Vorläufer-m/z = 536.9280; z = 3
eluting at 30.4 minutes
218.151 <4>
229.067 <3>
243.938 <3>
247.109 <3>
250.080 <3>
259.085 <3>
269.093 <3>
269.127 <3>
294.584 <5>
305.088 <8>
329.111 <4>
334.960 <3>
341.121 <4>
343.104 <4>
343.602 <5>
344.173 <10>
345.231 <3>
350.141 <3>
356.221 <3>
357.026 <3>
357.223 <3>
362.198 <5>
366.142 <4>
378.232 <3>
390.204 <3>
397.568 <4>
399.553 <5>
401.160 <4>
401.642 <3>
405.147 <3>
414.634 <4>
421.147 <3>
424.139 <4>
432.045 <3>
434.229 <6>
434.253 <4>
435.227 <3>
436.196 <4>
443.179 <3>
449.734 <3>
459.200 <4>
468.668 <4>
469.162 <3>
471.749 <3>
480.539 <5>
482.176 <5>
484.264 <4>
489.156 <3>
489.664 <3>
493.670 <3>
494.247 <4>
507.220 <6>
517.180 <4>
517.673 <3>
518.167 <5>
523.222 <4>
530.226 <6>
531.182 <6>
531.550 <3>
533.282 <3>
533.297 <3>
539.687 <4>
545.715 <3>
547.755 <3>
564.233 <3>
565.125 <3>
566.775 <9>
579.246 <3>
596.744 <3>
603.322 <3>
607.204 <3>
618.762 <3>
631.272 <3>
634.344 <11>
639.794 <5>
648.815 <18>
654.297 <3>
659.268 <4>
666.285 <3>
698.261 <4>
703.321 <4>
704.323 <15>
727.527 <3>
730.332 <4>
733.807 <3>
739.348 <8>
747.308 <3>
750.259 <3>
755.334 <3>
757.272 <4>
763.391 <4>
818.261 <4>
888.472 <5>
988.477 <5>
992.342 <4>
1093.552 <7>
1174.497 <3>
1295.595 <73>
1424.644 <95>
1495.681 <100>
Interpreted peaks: 603.322 [y4] | 888.472 [y6] | 566.775 [y8(2+)] | 1295.595 [y9] | 1424.644 [y10] | 1495.681 [y11] | 344.173 [y2-NH3] | 639.794 [y9-NH3(2+)] | 704.323 [y10-NH3(2+)] | 739.348 [y11-H2O(2+)]
Ranking:
1) LAEYEDREELWR (strong)
Modified residues: none
Calculated mass: 1607.7580 Da
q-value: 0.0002
Source protein: GTP pyrophosphokinase rsh (spoT, A0A0H3C9W6)
Protein positions: 640-651
Species: Caulobacter vibrioides

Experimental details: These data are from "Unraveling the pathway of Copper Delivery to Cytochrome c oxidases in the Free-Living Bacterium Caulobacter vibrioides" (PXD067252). Sample species: Caulobacter vibrioides NA1000. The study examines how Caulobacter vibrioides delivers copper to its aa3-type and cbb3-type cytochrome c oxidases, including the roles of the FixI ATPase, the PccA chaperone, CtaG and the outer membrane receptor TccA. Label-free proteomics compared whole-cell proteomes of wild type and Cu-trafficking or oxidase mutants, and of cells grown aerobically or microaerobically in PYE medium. The sample: strain: NA1000; material: whole cells. Protein digestion was performed with trypsin. The measurements were made on timsTOF Pro.